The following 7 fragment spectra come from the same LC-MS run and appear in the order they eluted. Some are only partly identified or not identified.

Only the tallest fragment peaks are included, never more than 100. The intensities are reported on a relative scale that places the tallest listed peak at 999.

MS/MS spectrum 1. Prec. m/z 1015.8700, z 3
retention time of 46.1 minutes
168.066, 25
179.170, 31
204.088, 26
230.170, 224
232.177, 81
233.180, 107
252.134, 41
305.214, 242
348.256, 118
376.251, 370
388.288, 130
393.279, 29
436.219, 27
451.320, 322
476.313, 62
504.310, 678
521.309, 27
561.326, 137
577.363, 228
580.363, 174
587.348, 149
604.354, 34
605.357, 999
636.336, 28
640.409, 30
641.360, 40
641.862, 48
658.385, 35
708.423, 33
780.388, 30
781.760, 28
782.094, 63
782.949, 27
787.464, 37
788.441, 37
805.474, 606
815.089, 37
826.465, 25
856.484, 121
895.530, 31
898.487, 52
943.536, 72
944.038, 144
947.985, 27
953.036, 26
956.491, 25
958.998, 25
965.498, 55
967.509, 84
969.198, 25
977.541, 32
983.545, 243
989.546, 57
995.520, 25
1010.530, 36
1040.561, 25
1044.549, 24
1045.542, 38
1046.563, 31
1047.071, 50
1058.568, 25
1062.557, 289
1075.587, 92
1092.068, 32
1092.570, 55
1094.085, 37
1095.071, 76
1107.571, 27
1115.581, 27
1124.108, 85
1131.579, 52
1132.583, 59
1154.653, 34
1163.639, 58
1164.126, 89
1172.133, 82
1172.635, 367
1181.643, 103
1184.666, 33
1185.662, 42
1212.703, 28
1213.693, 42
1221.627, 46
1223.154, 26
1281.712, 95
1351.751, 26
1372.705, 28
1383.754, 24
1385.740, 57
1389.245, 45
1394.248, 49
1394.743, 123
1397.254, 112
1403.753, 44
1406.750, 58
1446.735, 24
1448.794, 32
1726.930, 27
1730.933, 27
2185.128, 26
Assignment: (+304.21)-AQTPPGPSLSGSK(+304.21)S(+79.97)PC(+57.02)PQEK(+304.21)
Conf.: high
Other possibilities: (+304.21)-AQTPPGPSLSGS(+79.97)K(+304.21)SPC(+57.02)PQEK(+304.21) (very low); (+304.21)-AQTPPGPSLS(+79.97)GSK(+304.21)SPC(+57.02)PQEK(+304.21) (very low)
Positional isomers that this scan does not fully resolve.
Modifications: a TMTpro tag on the N-terminus, a TMTpro tag on K13, phosphorylation on S14, carbamidomethylation on C16 and a TMTpro tag on K20; Calculated mass: 3044.5824 Da
Ions assigned for the leading candidate: internal PPG 252.134, whole tag 305.214, a(1) 348.256, b(1) 376.251, internal PPGPS 436.219, y(1) 451.320, a(2) 476.313, b(2) 504.310, a(3) 577.363, y(2) 580.363, b(3)-H2O 587.348, b(3) 605.357, y(3) 708.423, y(4)-H2O 787.464, y(4)-NH3 788.441, y(4) 805.474, b(6) 856.484, b(14)-H3PO4++ 943.536, b(14)-H3PO4++ M+1 944.038, y(5) 965.498, b(8) 1040.561, y(6)-H2O 1044.549, y(14)-H3PO4++ 1046.563, y(14)-H3PO4++ M+1 1047.071, y(6) 1062.557, y(7)-H3PO4 1131.579, y(7)-H3PO4 M+1 1132.583, y(17)-H3PO4++ 1172.133

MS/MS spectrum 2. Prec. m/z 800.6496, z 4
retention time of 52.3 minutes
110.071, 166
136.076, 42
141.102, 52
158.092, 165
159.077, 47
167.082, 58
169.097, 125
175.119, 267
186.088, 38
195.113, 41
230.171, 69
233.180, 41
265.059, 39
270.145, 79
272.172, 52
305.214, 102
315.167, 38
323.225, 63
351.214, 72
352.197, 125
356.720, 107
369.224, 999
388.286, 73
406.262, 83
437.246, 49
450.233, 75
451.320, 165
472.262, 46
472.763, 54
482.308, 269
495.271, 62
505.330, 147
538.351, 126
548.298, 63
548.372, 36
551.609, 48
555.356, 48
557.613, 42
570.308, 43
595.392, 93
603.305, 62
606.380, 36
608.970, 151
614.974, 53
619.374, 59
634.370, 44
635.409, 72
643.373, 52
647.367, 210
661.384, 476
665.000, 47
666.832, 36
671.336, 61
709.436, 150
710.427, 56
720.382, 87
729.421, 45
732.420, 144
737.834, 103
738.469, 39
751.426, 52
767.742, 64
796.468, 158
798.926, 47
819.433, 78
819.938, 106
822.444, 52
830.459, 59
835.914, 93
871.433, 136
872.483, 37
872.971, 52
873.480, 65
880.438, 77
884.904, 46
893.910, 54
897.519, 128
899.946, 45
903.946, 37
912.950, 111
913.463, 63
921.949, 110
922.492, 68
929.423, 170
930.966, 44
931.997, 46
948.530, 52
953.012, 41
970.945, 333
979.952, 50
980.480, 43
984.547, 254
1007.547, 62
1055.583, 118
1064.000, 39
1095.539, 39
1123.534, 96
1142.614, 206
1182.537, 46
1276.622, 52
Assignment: (+304.21)-TVSS(+79.97)PPTS(+79.97)PRPGSAATVSASTSNIIPPR
Conf.: moderate
Other possibilities: (+304.21)-TVS(+79.97)SPPTS(+79.97)PRPGSAATVSASTSNIIPPR (very low); (+304.21)-TVSS(+79.97)PPT(+79.97)SPRPGSAATVSASTSNIIPPR (very low)
Positional isomers that this scan does not fully resolve.
Ions assigned for the leading candidate: y(1)-NH3 158.092, internal SA 159.077, y(1) 175.119, internal PP 195.113, internal S(+79.97)P 265.059, y(2) 272.172, whole tag 305.214, internal SNI 315.167, y(3)-H2O 351.214, y(3)-NH3 352.197, y(3) 369.224, b(1) 406.262, y(4) 482.308, b(2) 505.330, y(5) 595.392, b(4)-H3PO4 661.384, y(6) 709.436, b(10)++ 737.834, y(7) 796.468, b(15)-H3PO4++ 880.438, b(14)-H2O++ 884.904, b(14)++ 893.910, y(8) 897.519, b(15)++ 929.423, b(16)-H3PO4++ 930.966, b(16)-H2O++ 970.945, b(16)++ 979.952, y(9) 984.547, y(10) 1055.583, b(18)-H2O++ 1064.000, b(8)-H3PO4 1123.534, y(11) 1142.614

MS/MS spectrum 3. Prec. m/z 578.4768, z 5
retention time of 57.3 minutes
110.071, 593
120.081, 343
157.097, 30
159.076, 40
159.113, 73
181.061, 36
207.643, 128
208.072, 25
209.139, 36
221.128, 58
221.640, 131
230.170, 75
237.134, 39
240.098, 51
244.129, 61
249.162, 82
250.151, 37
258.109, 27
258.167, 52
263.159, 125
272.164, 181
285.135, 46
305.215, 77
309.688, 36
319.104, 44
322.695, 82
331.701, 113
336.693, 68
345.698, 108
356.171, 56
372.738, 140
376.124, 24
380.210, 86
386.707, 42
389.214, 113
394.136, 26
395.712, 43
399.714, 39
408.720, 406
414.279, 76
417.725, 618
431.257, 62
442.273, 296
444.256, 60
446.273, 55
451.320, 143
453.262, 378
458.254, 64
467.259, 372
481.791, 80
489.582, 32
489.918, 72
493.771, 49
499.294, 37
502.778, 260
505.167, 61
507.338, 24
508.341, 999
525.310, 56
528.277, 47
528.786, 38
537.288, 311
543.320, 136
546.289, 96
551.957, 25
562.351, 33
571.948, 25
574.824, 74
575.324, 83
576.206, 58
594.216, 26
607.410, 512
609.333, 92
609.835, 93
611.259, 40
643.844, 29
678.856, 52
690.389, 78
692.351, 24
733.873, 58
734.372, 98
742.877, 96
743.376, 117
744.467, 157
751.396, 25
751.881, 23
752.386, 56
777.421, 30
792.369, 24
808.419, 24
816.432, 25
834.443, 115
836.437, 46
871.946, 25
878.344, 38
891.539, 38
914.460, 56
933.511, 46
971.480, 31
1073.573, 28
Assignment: (+304.21)-HTFSGVAS(+79.97)VESSS(+79.97)GEAFHVGK(+304.21)
Conf.: low
Other possibilities: (+304.21)-HTFSGVAS(+79.97)VES(+79.97)SSGEAFHVGK(+304.21) (very low); (+304.21)-HTFSGVAS(+79.97)VESS(+79.97)SGEAFHVGK(+304.21) (very low); (+304.21)-HTFSGVASVESS(+79.97)S(+79.97)GEAFHVGK(+304.21) (very low)
Positional isomers that this scan does not fully resolve.
Ions assigned for the leading candidate: imm(H) 110.071, imm(F) 120.081, internal GV 157.097, internal HV-CO 209.139, b(1)++ 221.640, internal HV 237.134, internal GEA-H2O 240.098, internal SGV 244.129, internal GEA 258.109, b(2)-H2O++ 263.159, b(2)++ 272.164, internal FH 285.135, whole tag 305.215, b(3)-H2O++ 336.693, b(3)++ 345.698, internal AFH 356.171, y(4)++ 372.738, b(4)-H2O++ 380.210, b(4)++ 389.214, b(5)-H2O++ 408.720, a(1) 414.279, b(5)++ 417.725, b(1) 442.273, y(5)++ 446.273, y(1) 451.320, b(6)-H2O++ 458.254, b(6)++ 467.259, y(6)++ 481.791, b(7)-H2O++ 493.771, b(7)++ 502.778, y(2) 508.341, b(2)-H2O 525.310, b(8)-H3PO4++ 537.288, b(2) 543.320, y(8)++ 574.824, y(8)++ M+1 575.324, y(3) 607.410, y(9)-H3PO4++ 609.333, y(9)-H3PO4++ M+1 609.835, b(3) 690.389, y(4) 744.467, b(4) 777.421, b(5)-H2O 816.432, b(5) 834.443, y(5) 891.539, b(6) 933.511, b(8)-H3PO4 1073.573

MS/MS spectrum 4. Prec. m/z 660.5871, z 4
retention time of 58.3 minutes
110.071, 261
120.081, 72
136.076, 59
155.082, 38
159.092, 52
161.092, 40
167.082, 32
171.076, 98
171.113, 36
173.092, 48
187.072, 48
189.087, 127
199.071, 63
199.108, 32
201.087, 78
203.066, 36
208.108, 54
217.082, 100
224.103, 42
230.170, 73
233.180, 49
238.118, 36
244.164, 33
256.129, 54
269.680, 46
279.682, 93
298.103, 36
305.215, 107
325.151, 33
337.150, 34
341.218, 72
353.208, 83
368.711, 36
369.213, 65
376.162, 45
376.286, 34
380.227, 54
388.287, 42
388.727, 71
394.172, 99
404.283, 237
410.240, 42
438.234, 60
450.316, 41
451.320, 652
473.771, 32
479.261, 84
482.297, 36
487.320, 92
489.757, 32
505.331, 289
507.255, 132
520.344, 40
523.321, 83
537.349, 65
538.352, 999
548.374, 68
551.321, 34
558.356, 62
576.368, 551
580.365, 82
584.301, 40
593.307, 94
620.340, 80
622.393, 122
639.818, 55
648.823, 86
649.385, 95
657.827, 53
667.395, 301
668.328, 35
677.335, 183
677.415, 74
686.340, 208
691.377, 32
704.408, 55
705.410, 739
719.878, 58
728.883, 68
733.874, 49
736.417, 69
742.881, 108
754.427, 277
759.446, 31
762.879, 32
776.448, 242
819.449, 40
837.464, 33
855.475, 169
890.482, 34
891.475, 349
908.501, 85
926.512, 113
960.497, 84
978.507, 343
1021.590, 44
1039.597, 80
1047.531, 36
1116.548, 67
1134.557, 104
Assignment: (+304.21)-VTAEADSSS(+79.97)PTGILATSESK(+304.21)
Conf.: moderate
Other possibilities: (+304.21)-VTAEADSS(+79.97)SPTGILATSESK(+304.21) (very low)
Positional isomers that this scan does not fully resolve.
Ions assigned for the leading candidate: internal TA-H2O 155.082, internal TS-CO 161.092, internal TS-H2O 171.076, internal GI 171.113, internal TA 173.092, internal AD 187.072, internal TS 189.087, internal SE-H2O 199.071, internal PT 199.108, internal AE 201.087, internal DS 203.066, internal SE 217.082, internal PTG-H2O 238.118, internal PTG 256.129, y(2)++ 269.680, whole tag 305.215, y(4)-H2O++ 368.711, internal PTGI 369.213, a(1) 376.286, b(1) 404.283, y(1) 451.320, internal PTGIL 482.297, b(2)-H2O 487.320, b(2) 505.331, y(2)-H2O 520.344, y(2) 538.352, a(3) 548.374, b(3)-H2O 558.356, b(3) 576.368, y(3)-H2O 649.385, y(3) 667.395, a(4) 677.415, y(11)++ 704.408, b(4) 705.410, y(4)-H2O 736.417, y(4) 754.427, b(5) 776.448, y(5)-H2O 837.464, y(5) 855.475, b(6) 891.475, y(6)-H2O 908.501, y(6) 926.512, b(7)-H2O 960.497, b(7) 978.507, y(7)-H2O 1021.590, y(7) 1039.597, b(8)-H2O 1047.531, b(9)-H3PO4 1134.557

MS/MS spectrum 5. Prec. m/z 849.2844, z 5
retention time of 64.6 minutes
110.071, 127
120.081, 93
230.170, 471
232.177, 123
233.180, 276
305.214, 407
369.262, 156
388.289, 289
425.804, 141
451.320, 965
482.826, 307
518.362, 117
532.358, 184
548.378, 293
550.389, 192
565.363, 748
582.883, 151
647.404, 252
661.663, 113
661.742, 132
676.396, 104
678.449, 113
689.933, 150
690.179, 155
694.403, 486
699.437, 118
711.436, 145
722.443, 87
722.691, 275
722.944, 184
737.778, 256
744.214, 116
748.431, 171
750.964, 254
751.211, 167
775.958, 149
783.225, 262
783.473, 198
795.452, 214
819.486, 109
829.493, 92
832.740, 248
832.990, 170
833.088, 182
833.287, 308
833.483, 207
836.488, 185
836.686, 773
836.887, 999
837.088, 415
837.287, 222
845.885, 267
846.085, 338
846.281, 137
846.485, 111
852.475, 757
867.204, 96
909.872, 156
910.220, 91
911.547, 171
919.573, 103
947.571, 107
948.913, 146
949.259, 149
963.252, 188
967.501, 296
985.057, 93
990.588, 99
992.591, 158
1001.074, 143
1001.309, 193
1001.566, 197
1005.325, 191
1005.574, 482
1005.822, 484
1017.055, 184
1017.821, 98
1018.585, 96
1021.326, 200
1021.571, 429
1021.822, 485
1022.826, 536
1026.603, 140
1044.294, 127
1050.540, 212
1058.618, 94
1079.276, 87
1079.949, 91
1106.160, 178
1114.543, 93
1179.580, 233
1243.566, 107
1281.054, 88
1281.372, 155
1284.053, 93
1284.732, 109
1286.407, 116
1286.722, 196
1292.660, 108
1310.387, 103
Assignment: none found

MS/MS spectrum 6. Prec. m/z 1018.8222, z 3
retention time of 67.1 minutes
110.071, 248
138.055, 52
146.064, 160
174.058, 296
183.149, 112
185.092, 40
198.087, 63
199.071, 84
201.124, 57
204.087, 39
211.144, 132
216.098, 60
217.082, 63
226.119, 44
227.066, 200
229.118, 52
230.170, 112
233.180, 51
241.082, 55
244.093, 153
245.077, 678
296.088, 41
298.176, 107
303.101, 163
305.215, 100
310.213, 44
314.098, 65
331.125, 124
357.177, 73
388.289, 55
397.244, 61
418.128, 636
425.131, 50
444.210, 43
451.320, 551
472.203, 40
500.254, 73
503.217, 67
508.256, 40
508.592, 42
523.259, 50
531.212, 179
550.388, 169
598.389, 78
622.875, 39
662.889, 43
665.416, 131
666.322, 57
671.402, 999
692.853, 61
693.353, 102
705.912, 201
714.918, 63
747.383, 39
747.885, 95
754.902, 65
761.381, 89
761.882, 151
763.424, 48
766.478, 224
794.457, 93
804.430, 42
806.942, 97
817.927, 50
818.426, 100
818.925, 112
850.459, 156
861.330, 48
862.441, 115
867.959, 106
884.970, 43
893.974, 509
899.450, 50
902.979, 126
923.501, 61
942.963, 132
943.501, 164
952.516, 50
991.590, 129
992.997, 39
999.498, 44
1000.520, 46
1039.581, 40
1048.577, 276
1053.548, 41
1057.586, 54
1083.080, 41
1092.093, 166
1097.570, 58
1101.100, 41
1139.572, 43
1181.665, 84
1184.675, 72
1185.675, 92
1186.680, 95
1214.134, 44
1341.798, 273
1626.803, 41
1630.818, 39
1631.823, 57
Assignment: (+42.01)-MEDLDQSPLVSSSDS(+79.97)PPRPQPAFK(+304.21)
Conf.: very high
Modifications: acetylation on the N-terminus, phosphorylation on S15 and a TMTpro tag on K24; Calculated mass: 3053.4378 Da
Ions assigned: a(1) 146.064, b(1) 174.058, internal PL-CO 183.149, internal SP 185.092, internal QS-H2O 198.087, internal DL-CO 201.124, internal PL 211.144, internal QS 216.098, internal ED-CO 217.082, internal PQ 226.119, internal ED-H2O 227.066, internal DL 229.118, internal DQ 244.093, internal ED 245.077, internal SPL 298.176, b(2) 303.101, whole tag 305.215, internal PLV 310.213, internal DQS 331.125, internal LDQ 357.177, internal SPLV 397.244, b(3) 418.128, internal LDQS 444.210, y(1) 451.320, internal DLDQ 472.203, a(4) 503.217, b(4) 531.212, y(2) 598.389, y(8)++ 622.875, y(9)-NH3++ 662.889, y(9)++ 671.402, y(10)-H3PO4++ 705.912, y(10)++ 754.902, y(11)-H3PO4++ 763.424, y(4) 766.478, y(12)-H3PO4++ 806.942, y(13)-H3PO4++ 850.459, b(7) 861.330, y(14)-H3PO4++ 893.974, y(13)++ 899.450, y(14)++ 942.963, y(15)-H3PO4++ 943.501, y(6) 991.590, y(17)-H3PO4++ 1048.577, y(18)-H3PO4++ 1092.093, y(17)++ 1097.570, y(9) 1341.798

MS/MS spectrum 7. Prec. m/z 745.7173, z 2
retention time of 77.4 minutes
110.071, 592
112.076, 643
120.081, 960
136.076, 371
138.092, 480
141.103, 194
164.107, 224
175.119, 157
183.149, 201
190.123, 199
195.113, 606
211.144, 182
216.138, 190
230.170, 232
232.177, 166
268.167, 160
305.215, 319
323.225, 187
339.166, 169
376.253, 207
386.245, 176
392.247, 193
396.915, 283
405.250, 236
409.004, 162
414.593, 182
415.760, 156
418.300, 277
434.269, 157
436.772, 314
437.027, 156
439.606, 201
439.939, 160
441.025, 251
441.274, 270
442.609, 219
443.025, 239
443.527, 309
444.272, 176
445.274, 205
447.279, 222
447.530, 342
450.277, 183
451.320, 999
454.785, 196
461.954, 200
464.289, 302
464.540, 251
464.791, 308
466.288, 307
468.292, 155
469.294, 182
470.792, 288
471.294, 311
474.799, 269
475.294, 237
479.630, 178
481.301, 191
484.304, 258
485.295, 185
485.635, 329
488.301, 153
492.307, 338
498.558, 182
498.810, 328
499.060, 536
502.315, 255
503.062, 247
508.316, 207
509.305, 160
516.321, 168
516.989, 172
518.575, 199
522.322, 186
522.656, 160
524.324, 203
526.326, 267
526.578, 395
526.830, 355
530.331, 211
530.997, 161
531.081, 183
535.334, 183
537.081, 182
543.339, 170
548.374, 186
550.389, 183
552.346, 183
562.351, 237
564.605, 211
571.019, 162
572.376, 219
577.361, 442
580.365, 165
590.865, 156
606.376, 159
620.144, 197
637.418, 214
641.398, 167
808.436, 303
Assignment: unknown

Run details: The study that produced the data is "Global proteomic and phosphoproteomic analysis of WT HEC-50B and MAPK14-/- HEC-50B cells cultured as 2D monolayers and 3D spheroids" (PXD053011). Sample source (organism): Homo sapiens. Experimental condition: strain: HEC-50B; material: cells; time: 12 days culture; extract: phosphopeptides (Fe-NTA enrichment); mixed conditions: wild type and MAPK14 knockout, 2D monolayer and 3D spheroid; fraction: 2. The enzyme used for digestion was trypsin. Run on Orbitrap Exploris 480, fragmented with HCD.